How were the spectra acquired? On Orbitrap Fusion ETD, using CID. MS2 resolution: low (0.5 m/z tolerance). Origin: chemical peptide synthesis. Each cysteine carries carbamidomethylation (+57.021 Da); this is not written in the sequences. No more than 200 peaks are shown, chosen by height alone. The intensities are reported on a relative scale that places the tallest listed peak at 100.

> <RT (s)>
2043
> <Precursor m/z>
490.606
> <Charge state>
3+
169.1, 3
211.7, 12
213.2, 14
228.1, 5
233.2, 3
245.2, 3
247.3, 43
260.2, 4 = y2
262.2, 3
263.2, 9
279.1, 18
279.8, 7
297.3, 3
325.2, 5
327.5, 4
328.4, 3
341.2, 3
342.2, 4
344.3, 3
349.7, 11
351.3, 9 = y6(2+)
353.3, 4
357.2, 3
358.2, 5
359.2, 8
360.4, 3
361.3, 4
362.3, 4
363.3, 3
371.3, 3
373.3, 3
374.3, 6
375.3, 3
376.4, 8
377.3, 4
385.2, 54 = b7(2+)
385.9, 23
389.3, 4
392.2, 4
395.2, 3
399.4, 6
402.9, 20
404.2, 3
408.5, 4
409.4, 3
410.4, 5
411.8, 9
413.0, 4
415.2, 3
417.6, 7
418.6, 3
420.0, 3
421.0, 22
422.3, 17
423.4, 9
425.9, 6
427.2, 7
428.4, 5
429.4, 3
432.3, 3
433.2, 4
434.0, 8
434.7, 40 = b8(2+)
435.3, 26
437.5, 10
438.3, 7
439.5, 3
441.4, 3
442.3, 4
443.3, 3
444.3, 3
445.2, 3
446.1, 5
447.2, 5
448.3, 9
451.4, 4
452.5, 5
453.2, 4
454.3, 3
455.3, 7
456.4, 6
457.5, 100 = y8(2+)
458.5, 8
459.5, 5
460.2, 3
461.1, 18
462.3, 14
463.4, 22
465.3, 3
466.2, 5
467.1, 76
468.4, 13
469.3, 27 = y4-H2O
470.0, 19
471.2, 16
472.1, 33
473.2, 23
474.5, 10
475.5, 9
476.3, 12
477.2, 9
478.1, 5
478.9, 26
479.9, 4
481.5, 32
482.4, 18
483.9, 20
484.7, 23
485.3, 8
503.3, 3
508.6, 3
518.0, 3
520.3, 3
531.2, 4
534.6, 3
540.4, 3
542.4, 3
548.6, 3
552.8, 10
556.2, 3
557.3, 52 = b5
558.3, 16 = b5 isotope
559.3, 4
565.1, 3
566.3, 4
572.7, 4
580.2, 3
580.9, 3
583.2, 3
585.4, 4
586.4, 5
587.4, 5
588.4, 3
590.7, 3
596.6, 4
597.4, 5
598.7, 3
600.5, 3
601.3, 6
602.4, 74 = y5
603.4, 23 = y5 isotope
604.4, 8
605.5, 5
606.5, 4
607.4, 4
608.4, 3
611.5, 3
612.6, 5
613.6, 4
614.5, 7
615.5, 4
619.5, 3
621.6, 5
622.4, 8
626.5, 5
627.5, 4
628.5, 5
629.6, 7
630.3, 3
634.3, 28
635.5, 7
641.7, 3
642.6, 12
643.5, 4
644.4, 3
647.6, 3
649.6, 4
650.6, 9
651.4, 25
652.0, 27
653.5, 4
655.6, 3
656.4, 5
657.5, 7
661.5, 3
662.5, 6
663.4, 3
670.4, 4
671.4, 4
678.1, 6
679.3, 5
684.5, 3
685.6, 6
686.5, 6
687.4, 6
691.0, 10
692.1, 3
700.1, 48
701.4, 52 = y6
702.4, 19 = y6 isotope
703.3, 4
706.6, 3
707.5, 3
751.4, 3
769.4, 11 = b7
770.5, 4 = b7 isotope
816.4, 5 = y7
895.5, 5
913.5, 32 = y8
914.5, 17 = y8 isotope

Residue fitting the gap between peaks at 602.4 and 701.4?
The step is 99.0; valine (V) has residue mass 99.1 and matches it.

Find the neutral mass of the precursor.
1468.796 Da = 3 × (m/z − 1.00728).

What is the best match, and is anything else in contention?
#1 PKISMPDVDLNLK (confidence 0.99)

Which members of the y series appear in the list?
y2, y5, y6, y7 and y8.